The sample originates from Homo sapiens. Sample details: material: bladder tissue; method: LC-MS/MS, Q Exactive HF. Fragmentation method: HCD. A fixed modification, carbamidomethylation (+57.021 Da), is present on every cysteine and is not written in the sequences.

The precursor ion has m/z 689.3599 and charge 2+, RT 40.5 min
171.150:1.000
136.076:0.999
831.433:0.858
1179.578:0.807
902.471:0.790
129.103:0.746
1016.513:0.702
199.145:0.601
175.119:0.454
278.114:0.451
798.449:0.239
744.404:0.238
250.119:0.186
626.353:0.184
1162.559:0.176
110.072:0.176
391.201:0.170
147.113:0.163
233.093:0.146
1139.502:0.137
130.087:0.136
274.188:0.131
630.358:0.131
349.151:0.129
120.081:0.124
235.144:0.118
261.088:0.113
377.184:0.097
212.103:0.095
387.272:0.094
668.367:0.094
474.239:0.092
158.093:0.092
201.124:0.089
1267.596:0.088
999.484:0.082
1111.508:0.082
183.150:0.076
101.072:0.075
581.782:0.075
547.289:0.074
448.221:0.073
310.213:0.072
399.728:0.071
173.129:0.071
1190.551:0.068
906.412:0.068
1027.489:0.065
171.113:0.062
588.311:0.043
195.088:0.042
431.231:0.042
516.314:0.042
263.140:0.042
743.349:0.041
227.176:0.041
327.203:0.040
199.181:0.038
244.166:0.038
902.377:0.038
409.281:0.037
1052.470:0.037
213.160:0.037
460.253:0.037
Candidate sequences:
1. VVYNASNNELVR: confident
Error: +0.3 ppm | Backbone bonds with an ion: 10 of 11 | Source protein: Small ribosomal subunit protein eS8 (RPS8, P62241) | Location: 81-92 | Protein's organism: Homo sapiens | Precursor neutral mass: 1376.705 Da
Peak assignments: 136.076 imm Y, 158.093 y1-NH3, 171.150 a2, 175.119 y1, 199.145 b2, 213.160 internal-LV, 235.144 internal-VY-CO, 250.119 internal-YN-CO, 263.140 internal-VY, 274.188 y2, 278.114 internal-YN, 349.151 internal-YNA, 377.184 internal-VYN, 387.272 y3, 448.221 internal-VYNA, 516.314 y4, 547.289 b5, 581.782 y10-NH3^2, 630.358 y5, 744.404 y6, 831.433 y7, 902.471 y8, 999.484 y9-NH3, 1016.513 y9, 1162.559 y10-NH3, 1179.578 y10